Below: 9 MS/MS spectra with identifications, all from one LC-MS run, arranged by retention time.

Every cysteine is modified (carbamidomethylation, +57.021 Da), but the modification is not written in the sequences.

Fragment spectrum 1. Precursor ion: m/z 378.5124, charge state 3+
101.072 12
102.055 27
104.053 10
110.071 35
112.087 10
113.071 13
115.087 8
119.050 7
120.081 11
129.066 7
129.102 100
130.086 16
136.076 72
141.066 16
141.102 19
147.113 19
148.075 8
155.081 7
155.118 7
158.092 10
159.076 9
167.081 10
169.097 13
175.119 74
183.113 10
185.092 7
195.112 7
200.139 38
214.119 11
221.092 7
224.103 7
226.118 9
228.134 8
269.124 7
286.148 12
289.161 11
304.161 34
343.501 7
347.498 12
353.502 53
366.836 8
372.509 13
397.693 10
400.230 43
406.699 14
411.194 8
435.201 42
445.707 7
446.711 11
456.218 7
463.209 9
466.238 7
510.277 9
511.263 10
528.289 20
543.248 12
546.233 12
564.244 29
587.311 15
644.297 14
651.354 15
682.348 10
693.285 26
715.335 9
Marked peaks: imm H 110.071, y1-H2O 129.102, y1-NH3 130.086, imm Y 136.076, y1 147.113, b2 221.092, precursor-H2O^3+ 372.509, y8-H2O^2+ 397.693, y8^2+ 406.699, y4 456.218, y5 543.248, y6 644.297, y7 715.335
Sequences that fit:
- YGTPATSGHDK - 99%
Elemental formula: C48H72N14O18 | Calculated monoisotopic mass: 1132.5149 Da | Mass error: +0.4 ppm | Backbone bonds with an ion: 7 of 10 | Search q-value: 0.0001 | Neutral mass: 1132.515 Da | Order not fixed by the main ion series: Y1-G2, G8-D10

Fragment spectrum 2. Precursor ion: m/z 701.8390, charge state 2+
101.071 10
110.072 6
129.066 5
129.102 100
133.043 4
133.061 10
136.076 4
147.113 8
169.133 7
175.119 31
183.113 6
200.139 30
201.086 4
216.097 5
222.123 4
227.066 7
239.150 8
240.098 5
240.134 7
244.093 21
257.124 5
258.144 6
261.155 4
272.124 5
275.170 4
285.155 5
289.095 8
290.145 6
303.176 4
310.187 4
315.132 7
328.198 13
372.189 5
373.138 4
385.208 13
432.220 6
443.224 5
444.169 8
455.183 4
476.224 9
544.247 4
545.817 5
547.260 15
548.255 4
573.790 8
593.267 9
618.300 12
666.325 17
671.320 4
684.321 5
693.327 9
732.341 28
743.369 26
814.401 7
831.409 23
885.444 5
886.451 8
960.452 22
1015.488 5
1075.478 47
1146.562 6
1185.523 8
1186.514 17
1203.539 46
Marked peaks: imm Q 101.071, y1 175.119, b2-NH3 183.113, b2 200.139, int. NAA 257.124, int. VNA 285.155, y2 290.145, b3-H2O 310.187, b3 328.198, int. KQD 372.189, int. QDE 373.138, b4 443.224, y3 476.224, y4 547.260, y10-H2O^2+ 593.267, y5 618.300, y11^2+ 666.325, precursor-NH3^2+ 693.327, y6 732.341, y7 831.409, y8 960.452, y9 1075.478, y10-H2O 1185.523, y10-NH3 1186.514, y10 1203.539
Sequences that fit:
- AKQDEVNAAWDR - 99%
Elemental formula: C59H91N19O21 | Calculated monoisotopic mass: 1401.6637 Da | Mass error: -0.2 ppm | Backbone bonds with an ion: 11 of 11 | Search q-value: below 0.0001 | Neutral mass: 1401.663 Da | Order not fixed by the main ion series: none
Apparently also in the isolation window: DQAEVCQQQQAAPVDEAGR, 3+, precursor 700.65. Ions: b2 244.093, y3 303.176, b3 315.132, y4 432.220, b4 444.169, y7 743.369, y8 814.401, y9 885.444

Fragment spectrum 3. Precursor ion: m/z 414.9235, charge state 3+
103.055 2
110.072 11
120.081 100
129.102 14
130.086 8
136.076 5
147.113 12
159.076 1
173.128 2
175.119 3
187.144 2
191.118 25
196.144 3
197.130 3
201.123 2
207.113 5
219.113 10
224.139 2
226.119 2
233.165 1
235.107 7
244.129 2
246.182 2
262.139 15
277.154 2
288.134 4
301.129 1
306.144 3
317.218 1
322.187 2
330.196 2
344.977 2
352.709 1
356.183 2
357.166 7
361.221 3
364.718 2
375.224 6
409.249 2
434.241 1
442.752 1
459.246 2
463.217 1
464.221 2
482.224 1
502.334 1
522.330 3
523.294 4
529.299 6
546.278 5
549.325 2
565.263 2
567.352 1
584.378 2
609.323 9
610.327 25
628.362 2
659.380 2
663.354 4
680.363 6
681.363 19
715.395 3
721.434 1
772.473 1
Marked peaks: imm H 110.072, b2-H2O^2+ 120.081, y1-H2O 129.102, y1-NH3 130.086, imm Y 136.076, y1 147.113, y2 246.182, int. YL 277.154, int. HY 301.129, y5^2+ 330.196, b6-NH3^2+ 352.709, b6^2+ 361.221, precursor-NH3^3+ 409.249, b7-NH3^2+ 434.241, b7^2+ 442.752, y4 522.330, y9-NH3^2+ 549.325, b5-NH3 567.352, b5 584.378, y5 659.380, b6 721.434, y6 772.473
Sequences that fit:
- KQTLLHYLVK - 99%
Elemental formula: C59H99N15O14 | Calculated monoisotopic mass: 1241.7496 Da | Mass error: -0.7 ppm | Backbone bonds with an ion: 6 of 9 | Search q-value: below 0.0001 | Neutral mass: 1241.749 Da | Order not fixed by the main ion series: K1-L4

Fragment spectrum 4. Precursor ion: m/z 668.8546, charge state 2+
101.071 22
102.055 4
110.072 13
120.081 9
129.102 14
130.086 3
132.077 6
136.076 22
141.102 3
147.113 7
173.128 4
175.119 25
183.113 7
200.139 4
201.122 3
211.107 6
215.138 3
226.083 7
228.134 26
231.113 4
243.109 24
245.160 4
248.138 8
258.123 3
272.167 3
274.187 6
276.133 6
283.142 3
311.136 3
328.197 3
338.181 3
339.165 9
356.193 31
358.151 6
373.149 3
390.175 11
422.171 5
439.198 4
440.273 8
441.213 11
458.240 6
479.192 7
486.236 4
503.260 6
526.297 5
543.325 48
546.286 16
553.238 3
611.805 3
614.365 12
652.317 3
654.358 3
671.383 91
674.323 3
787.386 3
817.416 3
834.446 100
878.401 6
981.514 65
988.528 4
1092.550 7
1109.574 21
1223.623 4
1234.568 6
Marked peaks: imm Q 101.071, imm F 120.081, imm Y 136.076, y1 175.119, a2 200.139, b2-NH3 211.107, b2 228.134, int. NQ 243.109, int. QF-CO 248.138, y2 274.187, int. QF 276.133, a3 328.197, b3-H2O 338.181, b3-NH3 339.165, b3 356.193, int. NQF 390.175, int. QFY 439.198, b4-NH3 486.236, b4 503.260, y5-NH3 526.297, y5 543.325, y10-H2O^2+ 546.286, int. NQFY 553.238, y6 614.365, y7-NH3 654.358, y7 671.383, y8-NH3 817.416, y8 834.446, y9 981.514, y10-NH3 1092.550, y10 1109.574, y11 1223.623
Sequences that fit:
- INQFYGAPTAVR - 99%
Elemental formula: C61H93N17O17 | Calculated monoisotopic mass: 1335.6935 Da | Mass error: +0.8 ppm | Backbone bonds with an ion: 9 of 11 | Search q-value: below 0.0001 | Neutral mass: 1335.695 Da | Order not fixed by the main ion series: P8-A10

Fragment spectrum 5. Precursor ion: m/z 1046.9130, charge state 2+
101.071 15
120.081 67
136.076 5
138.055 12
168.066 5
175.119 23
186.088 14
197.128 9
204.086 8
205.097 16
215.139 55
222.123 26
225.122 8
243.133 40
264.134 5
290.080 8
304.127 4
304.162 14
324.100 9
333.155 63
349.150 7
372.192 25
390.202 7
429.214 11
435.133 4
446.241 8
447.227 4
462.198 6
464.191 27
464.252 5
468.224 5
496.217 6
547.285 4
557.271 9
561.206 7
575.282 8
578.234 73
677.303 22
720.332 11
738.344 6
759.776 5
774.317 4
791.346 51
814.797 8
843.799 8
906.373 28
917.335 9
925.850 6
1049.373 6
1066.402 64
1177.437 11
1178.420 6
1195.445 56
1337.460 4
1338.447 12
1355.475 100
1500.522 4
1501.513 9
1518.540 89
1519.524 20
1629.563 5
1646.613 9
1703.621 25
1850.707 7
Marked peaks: imm Q 101.071, imm F 120.081, imm Y 136.076, y1 175.119, int. GQ 186.088, int. FG 205.097, a2 215.139, b2-H2O 225.122, b2 243.133, int. CE 290.080, y2 304.162, int. YC 324.100, int. FGQ 333.155, int. GQY 349.150, b3-H2O 372.192, b3 390.202, b4-H2O 429.214, int. IFGQ 446.241, b4 447.227, y3 464.191, int. FGQY 496.217, a5 547.285, b5-H2O 557.271, y4-NH3 561.206, b5 575.282, y4 578.234, y5 677.303, b6-H2O 720.332, b6 738.344, y11^2+ 759.776, y6-NH3 774.317, y6 791.346, y12-H2O^2+ 814.797, y13-NH3^2+ 843.799, y7 906.373, y14-NH3^2+ 917.335, y14^2+ 925.850, y8-NH3 1049.373, y8 1066.402, y9-H2O 1177.437, y9-NH3 1178.420, y9 1195.445, y10-H2O 1337.460, y10-NH3 1338.447, y10 1355.475, y11-H2O 1500.522, y11-NH3 1501.513, y11 1518.540, y12-NH3 1629.563, y12 1646.613, y13 1703.621
Sequences that fit:
- EIFGQYCECDNVNCER - 99%
Elemental formula: C84H125N25O32S3 | Calculated monoisotopic mass: 2091.8085 Da | Mass error: +1.4 ppm | Backbone bonds with an ion: 14 of 15 | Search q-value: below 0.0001 | Neutral mass: 2091.811 Da | Order not fixed by the main ion series: E1-I2

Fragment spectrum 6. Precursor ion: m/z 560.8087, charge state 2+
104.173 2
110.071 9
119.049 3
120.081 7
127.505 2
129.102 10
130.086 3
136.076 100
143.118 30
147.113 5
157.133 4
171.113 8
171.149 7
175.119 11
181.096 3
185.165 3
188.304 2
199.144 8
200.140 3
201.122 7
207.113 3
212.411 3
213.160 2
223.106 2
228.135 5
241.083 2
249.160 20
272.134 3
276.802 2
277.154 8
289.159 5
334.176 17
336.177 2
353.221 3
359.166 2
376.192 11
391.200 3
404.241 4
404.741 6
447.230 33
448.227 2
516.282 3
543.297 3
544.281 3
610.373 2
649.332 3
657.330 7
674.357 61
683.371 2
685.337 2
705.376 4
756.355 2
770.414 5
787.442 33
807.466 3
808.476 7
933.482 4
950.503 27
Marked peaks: imm Y 136.076, a2 143.118, b2 171.113, y1 175.119, int. LN-CO 200.140, int. LN 228.135, int. IY-CO 249.160, y2-NH3 272.134, int. IY 277.154, y2 289.159, b3 334.176, y3-NH3 359.166, y3 376.192, int. YLN 391.200, y4 447.230, b5-H2O 543.297, b5-NH3 544.281, y6-NH3 657.330, y6 674.357, y7-NH3 770.414, y7 787.442, y8-NH3 933.482, y8 950.503
Sequences that fit:
- GIYLNLASNR - 99%
Elemental formula: C49H81N15O15 | Calculated monoisotopic mass: 1119.6037 Da | Mass error: -0.7 ppm | Backbone bonds with an ion: 7 of 9 | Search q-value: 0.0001 | Neutral mass: 1119.603 Da | Order not fixed by the main ion series: G1-I2, N5-L6

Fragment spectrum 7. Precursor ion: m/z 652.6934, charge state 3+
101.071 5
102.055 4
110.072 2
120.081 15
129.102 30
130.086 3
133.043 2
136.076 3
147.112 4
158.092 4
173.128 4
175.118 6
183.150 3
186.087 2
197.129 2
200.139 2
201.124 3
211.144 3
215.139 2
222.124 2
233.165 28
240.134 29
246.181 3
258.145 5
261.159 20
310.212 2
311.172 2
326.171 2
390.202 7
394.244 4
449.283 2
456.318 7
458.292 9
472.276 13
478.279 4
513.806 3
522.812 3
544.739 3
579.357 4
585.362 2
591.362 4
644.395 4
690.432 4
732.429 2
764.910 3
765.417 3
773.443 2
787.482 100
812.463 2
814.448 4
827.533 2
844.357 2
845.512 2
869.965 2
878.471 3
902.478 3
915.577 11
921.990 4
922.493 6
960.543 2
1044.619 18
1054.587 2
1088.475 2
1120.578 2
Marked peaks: imm Q 101.071, imm E 102.055, y1-H2O 129.102, y1-NH3 130.086, y1 147.112, a2 173.128, b2 201.124, y2 246.181, b3-H2O 311.172, y4 456.318, y6 644.395, y13^2+ 764.910, y13^2+ isotope 765.417, y7 773.443, b7 812.463, y14^2+ 814.448, y15-NH3^2+ 869.965, y15^2+ 878.471, y8 902.478, y16^2+ 921.990, y16^2+ isotope 922.493, b9 1054.587
Sequences that fit:
- LSQVLRDLEEESTPIVK - 90%
Elemental formula: C85H146N22O30 | Calculated monoisotopic mass: 1955.0575 Da | Mass error: +0.4 ppm | Backbone bonds with an ion: 11 of 16 | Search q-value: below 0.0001 | Neutral mass: 1955.058 Da | Order not fixed by the main ion series: L5-D7, L8-E9, S12-T13, P14-I15
Apparently also in the isolation window: NACDLFIPLDK, 2+, precursor 653.33. Ions: b2 186.087, y4 472.276, y5 585.362, y6 732.429, y7 845.512, y8 960.543

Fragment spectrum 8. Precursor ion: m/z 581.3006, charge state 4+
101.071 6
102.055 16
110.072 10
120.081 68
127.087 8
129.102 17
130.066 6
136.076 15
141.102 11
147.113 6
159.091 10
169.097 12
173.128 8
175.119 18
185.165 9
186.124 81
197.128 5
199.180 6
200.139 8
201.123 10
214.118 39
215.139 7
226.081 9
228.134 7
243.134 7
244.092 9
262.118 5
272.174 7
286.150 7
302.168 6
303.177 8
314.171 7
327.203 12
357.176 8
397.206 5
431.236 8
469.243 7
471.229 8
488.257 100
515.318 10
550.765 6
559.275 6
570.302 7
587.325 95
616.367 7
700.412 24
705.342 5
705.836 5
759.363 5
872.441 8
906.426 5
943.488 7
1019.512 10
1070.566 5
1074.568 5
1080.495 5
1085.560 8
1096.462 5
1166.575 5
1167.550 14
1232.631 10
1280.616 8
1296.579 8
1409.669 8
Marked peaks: imm Q 101.071, imm E 102.055, imm F 120.081, int. LS-CO 173.128, y1 175.119, a2 186.124, int. LT-H2O 197.128, int. LS 201.123, b2 214.118, int. LT 215.139, int. NE-H2O 226.081, int. EL 243.134, int. NE 244.092, int. FN 262.118, y2-NH3 286.150, int. SLT 302.168, y2 303.177, b3 327.203, int. NEL 357.176, b4-NH3 397.206, y3 431.236, y4-NH3 471.229, y4 488.257, y5-NH3 570.302, y5 587.325, y6 700.412, y8 943.488, b10 1085.560, b11 1232.631
Sequences that fit:
- NVLSLTDRGEFFNELVGQQR - 99%
Elemental formula: C101H160N30O33 | Calculated monoisotopic mass: 2321.1764 Da | Mass error: -1.3 ppm | Backbone bonds with an ion: 11 of 19 | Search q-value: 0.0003 | Neutral mass: 2321.173 Da | Order not fixed by the main ion series: N1-V2, S4-E10, N13-E14

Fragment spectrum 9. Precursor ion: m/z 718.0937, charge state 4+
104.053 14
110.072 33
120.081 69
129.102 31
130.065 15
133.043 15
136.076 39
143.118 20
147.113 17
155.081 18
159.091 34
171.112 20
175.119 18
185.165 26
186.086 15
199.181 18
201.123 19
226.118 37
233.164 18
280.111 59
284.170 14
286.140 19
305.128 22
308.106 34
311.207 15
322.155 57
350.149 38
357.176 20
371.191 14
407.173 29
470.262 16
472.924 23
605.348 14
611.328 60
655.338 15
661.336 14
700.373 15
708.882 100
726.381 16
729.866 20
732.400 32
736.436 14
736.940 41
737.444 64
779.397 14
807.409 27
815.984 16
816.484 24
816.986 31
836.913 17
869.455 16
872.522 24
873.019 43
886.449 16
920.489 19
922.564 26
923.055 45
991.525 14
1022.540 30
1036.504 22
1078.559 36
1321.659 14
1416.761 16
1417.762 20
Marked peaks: imm M 104.053, imm H 110.072, imm F 120.081, imm Y 136.076, imm W 159.091, y1 175.119, a2 322.155, b2 350.149, y12^2+ 661.336, y13^2+ 729.866, y7 732.400, y14^2+ 779.397, y15^2+ 836.913, y8 869.455, y16^2+ 886.449, y19^2+ 1036.504, y12 1321.659
Sequences that fit:
- WYLFGMGNEVDVHSAFFHGQALTSR - 90%
Elemental formula: C132H185N35O36S | Calculated monoisotopic mass: 2868.3442 Da | Mass error: +0.5 ppm | Backbone bonds with an ion: 10 of 24 | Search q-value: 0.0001 | Neutral mass: 2868.346 Da | Order not fixed by the main ion series: W1-Y2, L3-M6, G7-E9, S14-F17, G19-S24

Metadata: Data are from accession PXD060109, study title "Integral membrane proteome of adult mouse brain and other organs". The sample was obtained from Mus musculus. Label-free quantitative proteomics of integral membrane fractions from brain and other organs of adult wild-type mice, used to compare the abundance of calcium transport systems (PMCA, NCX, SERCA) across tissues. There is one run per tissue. Experimental condition: genotype: wild type; material: spleen; extract: integral membrane fraction (carbonate-extracted); time: adult. Protease for the digest: trypsin.